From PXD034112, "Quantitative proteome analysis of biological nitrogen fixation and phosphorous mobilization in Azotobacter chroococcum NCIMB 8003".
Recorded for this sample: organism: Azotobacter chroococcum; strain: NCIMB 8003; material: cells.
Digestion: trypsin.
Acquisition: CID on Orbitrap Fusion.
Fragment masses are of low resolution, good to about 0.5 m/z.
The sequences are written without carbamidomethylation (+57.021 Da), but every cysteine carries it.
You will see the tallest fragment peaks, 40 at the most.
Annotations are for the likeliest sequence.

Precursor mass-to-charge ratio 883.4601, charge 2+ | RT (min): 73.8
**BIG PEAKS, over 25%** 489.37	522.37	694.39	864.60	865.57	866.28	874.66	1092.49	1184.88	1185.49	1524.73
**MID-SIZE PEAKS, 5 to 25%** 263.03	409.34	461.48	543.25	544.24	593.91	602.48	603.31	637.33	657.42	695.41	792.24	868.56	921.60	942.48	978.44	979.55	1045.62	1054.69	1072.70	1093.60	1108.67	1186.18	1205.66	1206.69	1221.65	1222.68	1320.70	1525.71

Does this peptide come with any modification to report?
No.

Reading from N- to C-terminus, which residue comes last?
The residue is arginine (R).

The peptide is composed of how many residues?
Residue count: 16.

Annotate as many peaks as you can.
ion	m/z
y3	409.34
y4	522.37
b5-H2O	543.25
b5-NH3	544.24
y11++	603.31
y5	637.33
b6-NH3	657.42
y6	694.39
y6 iso1	695.41
y8	864.60
p-H2O++	874.66
b9-NH3	942.48
y9	978.44
y9 iso1	979.55
b10	1072.70
y10	1092.49
y10 iso1	1093.60
y11	1205.66
y11 iso1	1206.69
y12	1320.70
y14	1524.73
y14 iso1	1525.71

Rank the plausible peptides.
QIGFDLNNGIGDLYAR, probability 0.99

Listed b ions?
b10.

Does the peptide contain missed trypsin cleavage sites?
It has none.

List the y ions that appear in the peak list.
y3, y4, y5, y6, y8, y9, y10, y11, y12 and y14.